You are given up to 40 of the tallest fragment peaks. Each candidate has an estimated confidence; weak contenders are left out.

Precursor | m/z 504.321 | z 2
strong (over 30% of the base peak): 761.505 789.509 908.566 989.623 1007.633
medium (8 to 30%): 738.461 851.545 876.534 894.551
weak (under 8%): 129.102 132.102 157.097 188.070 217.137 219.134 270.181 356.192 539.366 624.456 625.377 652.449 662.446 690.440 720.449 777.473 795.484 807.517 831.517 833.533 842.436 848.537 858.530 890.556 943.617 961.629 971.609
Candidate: VGLLRLHSL
Match confidence: high, 99%
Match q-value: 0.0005
From protein: Eukaryotic translation initiation factor 3 subunit L (EIF3L, Q9Y262)
Species: Homo sapiens
Interpreted peaks: 129.102 (a2), 132.102 (y1), 157.097 (b2), 219.134 (y2), 270.181 (b3), 356.192 (y3), 539.366 (b5), 624.456 (a6), 625.377 (y5), 652.449 (b6), 720.449 (y6-H2O), 738.461 (y6), 789.509 (b7), 833.533 (y7-H2O), 851.545 (y7), 858.530 (b8-H2O), 876.534 (b8), 890.556 (y8-H2O), 908.566 (y8), 1007.633 (precursor)

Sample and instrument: This one is from Homo sapiens. Sample conditions: strain: C8166; material: T cell line cells; treatment: uninfected; extract: HLA class I-bound peptides (W6/32 immunoprecipitation). Protease digestion: not performed. These spectra were measured on Orbitrap Fusion Lumos.